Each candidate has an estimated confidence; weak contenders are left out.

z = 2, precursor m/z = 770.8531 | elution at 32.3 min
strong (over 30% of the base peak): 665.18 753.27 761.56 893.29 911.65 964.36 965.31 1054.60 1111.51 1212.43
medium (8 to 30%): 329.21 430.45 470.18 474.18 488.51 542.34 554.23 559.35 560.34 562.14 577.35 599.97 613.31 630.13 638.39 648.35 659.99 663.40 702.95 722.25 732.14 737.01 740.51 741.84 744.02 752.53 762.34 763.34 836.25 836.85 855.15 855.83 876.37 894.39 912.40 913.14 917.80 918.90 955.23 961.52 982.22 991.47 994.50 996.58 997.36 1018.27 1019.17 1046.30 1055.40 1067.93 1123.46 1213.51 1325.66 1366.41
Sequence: TNITFADIDDEMR - 99%
PTMs: none
Monoisotopic mass: 1539.6875 Da
Share of listed intensity explained: 45%
Cleavages seen: 8 of 12
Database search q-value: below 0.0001
Residues whose order the peaks leave open: T1-N2, D7-I8, D10-M12
Ion assignments:
| m/z | ion |
|---|---|
| 329.21 | b3 |
| 559.35 | b5-H2O |
| 560.34 | b5-NH3 |
| 577.35 | b5 |
| 648.35 | b6 |
| 663.40 | y11 2+ |
| 665.18 | y5 |
| 761.56 | parent-H2O 2+ |
| 876.37 | b8 |
| 893.29 | y7 |
| 894.39 | y7 iso1 |
| 964.36 | y8 |
| 965.31 | y8 iso1 |
| 991.47 | b9 |
| 1111.51 | y9 |
| 1212.43 | y10 |
| 1213.51 | y10 iso1 |
| 1325.66 | y11 |
| 1366.41 | b12 |

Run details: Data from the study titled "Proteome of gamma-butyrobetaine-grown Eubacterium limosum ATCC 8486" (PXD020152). Species sampled: Eubacterium limosum. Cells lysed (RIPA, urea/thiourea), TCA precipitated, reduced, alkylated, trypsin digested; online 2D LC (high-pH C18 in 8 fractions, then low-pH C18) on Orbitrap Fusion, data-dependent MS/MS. Recorded for this sample: strain: ATCC 8486; genome: CP019962.1; material: cells; treatment: gamma-butyrobetaine as growth substrate; dose: 50 mM; medium: defined anaerobic low salt medium. Cleaved with trypsin. Analysis was carried out on Orbitrap Fusion. Fragments were measured at unit resolution, so match them within 0.5 m/z.